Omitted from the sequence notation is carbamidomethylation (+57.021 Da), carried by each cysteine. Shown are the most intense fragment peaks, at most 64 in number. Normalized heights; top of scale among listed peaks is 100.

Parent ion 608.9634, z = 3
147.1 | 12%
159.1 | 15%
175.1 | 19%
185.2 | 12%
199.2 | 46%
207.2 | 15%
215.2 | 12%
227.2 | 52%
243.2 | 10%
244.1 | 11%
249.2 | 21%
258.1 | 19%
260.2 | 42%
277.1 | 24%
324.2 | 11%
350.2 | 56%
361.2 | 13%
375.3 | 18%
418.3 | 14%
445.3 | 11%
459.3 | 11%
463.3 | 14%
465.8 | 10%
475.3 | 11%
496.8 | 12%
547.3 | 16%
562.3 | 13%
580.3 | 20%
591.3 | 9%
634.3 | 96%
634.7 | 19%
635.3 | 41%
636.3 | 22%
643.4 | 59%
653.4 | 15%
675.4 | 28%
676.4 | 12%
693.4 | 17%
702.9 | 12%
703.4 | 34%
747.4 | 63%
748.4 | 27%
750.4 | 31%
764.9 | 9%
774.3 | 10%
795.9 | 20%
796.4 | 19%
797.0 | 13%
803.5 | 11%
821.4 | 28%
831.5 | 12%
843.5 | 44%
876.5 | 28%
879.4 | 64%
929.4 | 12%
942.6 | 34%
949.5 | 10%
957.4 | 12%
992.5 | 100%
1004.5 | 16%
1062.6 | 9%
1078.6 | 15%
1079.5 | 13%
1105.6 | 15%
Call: EAIHEIQQEISENER (0.99)
Mods: none | Molecular formula: C75H121N23O30 | Monoisotopic mass: 1823.8650 Da | Error: +1.9 ppm | Matched intensity: 30% | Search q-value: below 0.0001 | From protein: SMC domain protein (Nmar_1245, A9A1G2) | Stretches of unproven order: E1-E5, N13-E14
Peak assignments:
y1 175.1
y3 418.3
b8^2+ 475.3
y4 547.3
b5-H2O 562.3
b5 580.3
y5 634.3
b6-H2O 675.4
b6-H2O M+1 676.4
b6 693.4
y6 747.4
y6 M+1 748.4
b7-H2O 803.5
b7 821.4
y7 876.5
b8 949.5
y8 1004.5
b9 1078.6
b9 M+1 1079.5

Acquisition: Source species: Nitrosopumilus maritimus SCM1. Digestion protease: trypsin. The mass spectrometer used for acquisition was Orbitrap Fusion. Fragment tolerance: 0.5 m/z.